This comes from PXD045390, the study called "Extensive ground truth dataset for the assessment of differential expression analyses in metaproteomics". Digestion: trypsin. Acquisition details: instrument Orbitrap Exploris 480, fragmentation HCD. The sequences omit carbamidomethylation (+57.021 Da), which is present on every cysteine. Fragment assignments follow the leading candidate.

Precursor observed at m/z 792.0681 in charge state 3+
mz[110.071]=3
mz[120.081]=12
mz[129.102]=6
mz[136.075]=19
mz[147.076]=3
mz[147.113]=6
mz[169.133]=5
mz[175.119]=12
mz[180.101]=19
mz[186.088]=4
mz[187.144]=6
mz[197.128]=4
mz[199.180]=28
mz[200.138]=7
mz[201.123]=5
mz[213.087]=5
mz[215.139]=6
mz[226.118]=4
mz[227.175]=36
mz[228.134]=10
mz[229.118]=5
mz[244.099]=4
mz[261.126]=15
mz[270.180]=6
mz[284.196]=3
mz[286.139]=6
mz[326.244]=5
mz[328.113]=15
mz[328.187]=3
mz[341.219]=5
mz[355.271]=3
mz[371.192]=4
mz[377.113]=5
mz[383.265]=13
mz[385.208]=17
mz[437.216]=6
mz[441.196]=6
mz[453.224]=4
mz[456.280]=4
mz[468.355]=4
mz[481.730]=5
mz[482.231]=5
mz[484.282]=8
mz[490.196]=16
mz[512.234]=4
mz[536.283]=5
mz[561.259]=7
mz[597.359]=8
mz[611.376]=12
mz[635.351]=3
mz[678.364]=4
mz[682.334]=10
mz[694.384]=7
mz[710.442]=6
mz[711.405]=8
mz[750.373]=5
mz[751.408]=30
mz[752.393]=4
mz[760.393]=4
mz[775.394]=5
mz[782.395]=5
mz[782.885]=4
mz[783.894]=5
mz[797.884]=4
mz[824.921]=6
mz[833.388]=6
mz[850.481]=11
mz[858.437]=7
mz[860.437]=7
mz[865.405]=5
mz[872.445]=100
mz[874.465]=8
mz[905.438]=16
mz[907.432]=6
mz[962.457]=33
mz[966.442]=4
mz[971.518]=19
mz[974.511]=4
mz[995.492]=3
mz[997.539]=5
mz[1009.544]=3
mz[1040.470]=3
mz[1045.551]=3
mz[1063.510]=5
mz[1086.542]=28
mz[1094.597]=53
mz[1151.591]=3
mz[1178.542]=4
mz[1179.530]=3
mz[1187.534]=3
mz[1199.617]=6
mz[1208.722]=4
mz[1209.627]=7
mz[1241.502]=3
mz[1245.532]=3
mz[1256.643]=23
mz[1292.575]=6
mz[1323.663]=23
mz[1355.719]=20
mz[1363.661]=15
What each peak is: 147.113 y1; 858.437 y8; 995.492 y9; 1151.591 y11; 1363.661 y13; 682.334 y13++; 824.921 y16++; 860.437 y17++; 974.511 y19++; 215.139 b2; 129.102 y1-H2O; 197.128 b2-H2O; 187.144 a2; 284.196 a3; 110.071 Imm-H
Leading candidate: LTPDDLATAIPDGVHPLPDMASK
Assignment confidence: 0.90
Theoretical neutral mass: 2373.1886 Da | Mass error: -2.6 ppm | Explained intensity: 9% | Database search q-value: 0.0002 | Measured neutral mass: 2373.182 Da
Likely also present: LIVGLDVPTIGEAER, charge 2, m/z 791.45; its peaks: 175.119 y1; 227.175 b2; 326.244 b3; 383.265 b4; 561.259 y5; 611.376 b6; 710.442 b7; 775.394 y7; 872.445 y8; 971.518 y9; 1086.542 y10; 1199.617 y11; 1256.643 y12; 1355.719 y13